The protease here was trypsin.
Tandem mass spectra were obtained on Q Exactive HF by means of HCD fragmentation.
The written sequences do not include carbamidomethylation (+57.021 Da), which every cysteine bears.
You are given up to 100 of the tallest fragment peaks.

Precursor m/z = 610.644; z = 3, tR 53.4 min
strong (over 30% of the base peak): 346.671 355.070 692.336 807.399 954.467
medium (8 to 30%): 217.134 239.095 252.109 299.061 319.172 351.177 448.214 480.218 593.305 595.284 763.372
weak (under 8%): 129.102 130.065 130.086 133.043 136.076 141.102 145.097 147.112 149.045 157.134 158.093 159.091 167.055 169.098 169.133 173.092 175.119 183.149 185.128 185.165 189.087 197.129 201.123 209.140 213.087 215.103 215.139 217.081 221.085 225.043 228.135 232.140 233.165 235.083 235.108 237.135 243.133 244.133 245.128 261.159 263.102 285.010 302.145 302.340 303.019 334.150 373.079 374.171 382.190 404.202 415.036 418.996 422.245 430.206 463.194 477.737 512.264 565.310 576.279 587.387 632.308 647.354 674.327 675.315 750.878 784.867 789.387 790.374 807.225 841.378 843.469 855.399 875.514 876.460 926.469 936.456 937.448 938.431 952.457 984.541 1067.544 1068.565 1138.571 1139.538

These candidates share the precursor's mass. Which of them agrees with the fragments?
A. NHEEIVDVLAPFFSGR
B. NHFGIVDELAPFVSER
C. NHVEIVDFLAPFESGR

Chosen: C (NHVEIVDFLAPFESGR).

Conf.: confident, 99%
Ions assigned: {"175.119": "y1", "232.140": "y2", "319.172": "y3", "448.214": "y4", "595.284": "y5", "692.336": "y6", "346.671": "y6++", "763.372": "y7", "382.190": "y7++", "876.460": "y8", "512.264": "y9++", "252.109": "b2", "351.177": "b3", "480.218": "b4", "593.305": "b5", "807.399": "b7", "404.202": "b7++", "954.467": "b8", "477.737": "b8++", "1067.544": "b9", "158.093": "y1-NH3", "302.145": "y3-NH3", "430.206": "y4-H2O", "674.327": "y6-H2O", "675.315": "y6-NH3", "235.083": "b2-NH3", "334.150": "b3-NH3", "463.194": "b4-NH3", "576.279": "b5-NH3", "789.387": "b7-H2O", "790.374": "b7-NH3", "936.456": "b8-H2O", "937.448": "b8-NH3", "565.310": "a5", "926.469": "a8", "141.102": "internal AP-CO", "157.134": "internal LA-CO", "169.098": "internal AP", "185.128": "internal LA", "189.087": "internal ES-CO", "209.140": "internal HV-CO", "215.103": "internal VD", "215.139": "internal EI-CO", "217.081": "internal ES", "217.134": "internal PF-CO", "233.165": "internal FL-CO", "235.108": "internal DF-CO", "237.135": "internal HV", "243.133": "internal EI", "245.128": "internal PF", "261.159": "internal FL", "263.102": "internal DF", "374.171": "internal PFE"}